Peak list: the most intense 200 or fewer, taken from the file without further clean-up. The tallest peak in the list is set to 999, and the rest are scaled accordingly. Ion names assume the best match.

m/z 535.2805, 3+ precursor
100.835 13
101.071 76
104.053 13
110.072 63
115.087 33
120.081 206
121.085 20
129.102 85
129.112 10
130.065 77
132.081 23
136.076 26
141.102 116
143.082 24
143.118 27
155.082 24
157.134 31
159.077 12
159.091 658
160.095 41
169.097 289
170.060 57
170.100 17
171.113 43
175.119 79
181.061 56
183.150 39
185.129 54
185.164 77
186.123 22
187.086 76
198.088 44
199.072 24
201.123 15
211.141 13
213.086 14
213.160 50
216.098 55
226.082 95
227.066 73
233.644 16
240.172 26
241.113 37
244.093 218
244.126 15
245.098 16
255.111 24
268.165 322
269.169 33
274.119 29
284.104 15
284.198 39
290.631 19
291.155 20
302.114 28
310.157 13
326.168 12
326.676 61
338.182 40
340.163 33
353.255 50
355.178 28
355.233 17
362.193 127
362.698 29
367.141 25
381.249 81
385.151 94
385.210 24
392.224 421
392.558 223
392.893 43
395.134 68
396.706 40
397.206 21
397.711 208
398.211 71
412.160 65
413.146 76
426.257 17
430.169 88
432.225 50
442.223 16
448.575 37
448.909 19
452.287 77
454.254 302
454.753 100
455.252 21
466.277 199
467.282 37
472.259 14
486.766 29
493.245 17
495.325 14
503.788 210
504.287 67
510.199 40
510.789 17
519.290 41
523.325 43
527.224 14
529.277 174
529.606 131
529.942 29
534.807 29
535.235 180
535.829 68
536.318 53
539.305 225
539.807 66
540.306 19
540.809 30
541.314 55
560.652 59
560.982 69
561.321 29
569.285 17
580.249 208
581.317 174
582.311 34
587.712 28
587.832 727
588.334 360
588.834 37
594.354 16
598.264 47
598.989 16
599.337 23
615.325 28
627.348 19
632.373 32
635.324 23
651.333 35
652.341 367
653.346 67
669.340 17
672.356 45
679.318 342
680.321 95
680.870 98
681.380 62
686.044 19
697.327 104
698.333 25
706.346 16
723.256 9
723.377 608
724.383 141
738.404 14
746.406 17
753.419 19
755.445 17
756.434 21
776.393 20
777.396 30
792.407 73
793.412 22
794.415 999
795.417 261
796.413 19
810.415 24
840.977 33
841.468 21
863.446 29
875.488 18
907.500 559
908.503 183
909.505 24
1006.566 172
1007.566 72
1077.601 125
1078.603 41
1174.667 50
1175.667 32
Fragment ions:
* 175.119 = y1
* 338.182 = y2
* 466.277 = y3
* 233.644 = y3++
* 291.155 = y4++
* 652.341 = y5
* 326.676 = y5++
* 723.377 = y6
* 362.193 = y6++
* 794.415 = y7
* 397.711 = y7++
* 907.500 = y8
* 454.254 = y8++
* 1006.566 = y9
* 503.788 = y9++
* 1077.601 = y10
* 539.305 = y10++
* 1174.667 = y11
* 587.832 = y11++
* 392.224 = y11+++
* 680.870 = y12++
* 244.093 = b2
* 430.169 = b3
* 527.224 = b4
* 598.264 = b5
* 697.327 = b6
* 810.415 = b7
* 706.346 = y6-NH3
* 672.356 = y12-NH3++
* 226.082 = b2-H2O
* 227.066 = b2-NH3
* 412.160 = b3-H2O
* 413.146 = b3-NH3
* 510.199 = b4-NH3
* 580.249 = b5-H2O
* 679.318 = b6-H2O
* 792.407 = b7-H2O
* 863.446 = b8-H2O
* 101.071 = a1
* 216.098 = a2
* 669.340 = a6
* 529.277 = p-H2O+++
* 115.087 = int(AA-CO)
* 141.102 = int(PA-CO)
* 143.082 = int(AA)
* 143.118 = int(AV-CO)
* 157.134 = int(IA-CO)
* 169.097 = int(PA)
* 171.113 = int(AV)
* 185.129 = int(IA)
* 185.164 = int(VI-CO)
* 213.160 = int(VI)
* 268.165 = int(PAV)
* 274.119 = int(DW-CO)
* 284.198 = int(AVI)
* 302.114 = int(DW)
* 355.178 = int(WPA)
* 355.233 = int(AVIA)
* 381.249 = int(PAVI)
* 452.287 = int(PAVIA)
* 523.325 = int(PAVIAA)
* 136.076 = imm. Y
* 159.091 = imm. W
* 160.095 = imm. W M+1
* 170.100 = int(PA) M+1
* 245.098 = b2 M+1
* 269.169 = int(PAV) M+1
* 362.698 = y6++ M+1
* 392.558 = y11+++ M+1
* 392.893 = y11+++ M+2
* 398.211 = y7++ M+1
* 454.753 = y8++ M+1
* 455.252 = y8++ M+2
* 467.282 = y3 M+1
* 504.287 = y9++ M+1
* 529.606 = p-H2O+++ M+1
* 529.942 = p-H2O+++ M+2
* 539.807 = y10++ M+1
* 540.306 = y10++ M+2
* 588.334 = y11++ M+1
* 588.834 = y11++ M+2
* 653.346 = y5 M+1
* 680.321 = b6-H2O M+1
* 698.333 = b6 M+1
* 724.383 = y6 M+1
* 793.412 = b7-H2O M+1
* 795.417 = y7 M+1
* 796.413 = y7 M+2
* 908.503 = y8 M+1
* 909.505 = y8 M+2
* 1007.566 = y9 M+1
* 1078.603 = y10 M+1
* 1175.667 = y11 M+1
Peptide call: QDWPAVIAAADKYR
Match probability: 0.99
Elemental formula: C73H110N20O21; Error: +2.6 ppm; Backbone bonds with an ion: 12 of 13; Protein: Tetratricopeptide TPR_2 repeat protein (Amuc_0544, B2UP12); Protein's organism: Akkermansia muciniphila; Neutral mass: 1602.820 Da

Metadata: The sample originates from Akkermansia muciniphila ATCC BAA-835. The sample: strain: MucT (ATCC BAA-835); material: cells; medium: basal medium; treatment: vehicle control; time: 21 h. Protease used: trypsin. These are HCD spectra acquired on Orbitrap Exploris 480.